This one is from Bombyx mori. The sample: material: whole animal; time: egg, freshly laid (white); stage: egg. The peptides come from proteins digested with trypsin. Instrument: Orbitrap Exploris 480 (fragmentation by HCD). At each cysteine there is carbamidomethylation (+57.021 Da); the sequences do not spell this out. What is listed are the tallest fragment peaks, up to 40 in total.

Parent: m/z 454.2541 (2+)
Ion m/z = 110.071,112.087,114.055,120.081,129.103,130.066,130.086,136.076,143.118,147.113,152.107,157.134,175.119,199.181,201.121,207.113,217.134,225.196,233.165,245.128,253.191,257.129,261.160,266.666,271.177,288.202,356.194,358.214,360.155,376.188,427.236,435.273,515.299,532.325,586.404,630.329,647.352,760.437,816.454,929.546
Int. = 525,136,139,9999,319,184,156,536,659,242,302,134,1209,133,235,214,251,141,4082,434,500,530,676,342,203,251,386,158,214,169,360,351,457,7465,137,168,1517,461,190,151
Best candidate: FLDPFLR 95%
Modified residues: none | Elemental formula: C45H66N10O10 | Calculated mass: 906.4963 Da | Share of listed intensity explained: 82% | Cleavages seen: 6 of 6 | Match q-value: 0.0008
Fragment annotation: Imm-F 120.081; y4 532.325; a2 233.165; y5 647.352; y1 175.119; b2 261.160; y6 760.437; y4-NH3 515.299; int PF 245.128; y3 435.273; y4 2+ 266.666; int PF-CO 217.134; y2 288.202; int DPF 360.155; y2-NH3 271.177; b3 376.188; y5-NH3 630.329; int PFL 358.214; Imm-R-NH3 112.087